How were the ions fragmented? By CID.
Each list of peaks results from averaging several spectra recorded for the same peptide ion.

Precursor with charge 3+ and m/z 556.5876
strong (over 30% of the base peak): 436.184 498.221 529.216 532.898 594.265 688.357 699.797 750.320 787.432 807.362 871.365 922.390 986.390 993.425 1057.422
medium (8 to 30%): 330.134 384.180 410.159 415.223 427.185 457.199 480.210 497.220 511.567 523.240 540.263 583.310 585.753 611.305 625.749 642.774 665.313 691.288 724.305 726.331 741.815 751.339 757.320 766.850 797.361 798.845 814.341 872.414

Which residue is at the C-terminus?
Lysine, symbol K.

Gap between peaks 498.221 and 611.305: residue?
Gap: 113.084 | Match: leucine or isoleucine (L/I) | Residue mass: 113.084

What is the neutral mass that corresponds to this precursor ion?
It comes to 1666.741 Da, via (m/z − 1.00728) × 3.

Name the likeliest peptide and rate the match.
* APTNNLADGGYHM[Oxidation]YK: 99%

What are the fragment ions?
y14³⁺ 532.898
y13²⁺ 750.320
y9 1057.422
y8 986.390
y4 594.265
y7 871.365
y12²⁺ 699.797
b5 498.221
y7²⁺ 436.184
y7-CH4SO 807.362
y9-CH4SO 993.425
y8-CH4SO 922.390
y9²⁺ 529.216
int PTNNL 540.263
y5 757.320
int PTNN 427.185
b6 611.305
y6 814.341
y14²⁺ 798.845
b8 797.361
int TNN 330.134
y13-NH3²⁺ 741.815
y3 457.199
y14-CH4SO²⁺ 766.850
y10²⁺ 585.753
y12-NH3²⁺ 691.288
b4 384.180
a6 583.310
y9-CH4SO²⁺ 497.220
b5-H2O 480.210
b7-NH3 665.313
y11²⁺ 642.774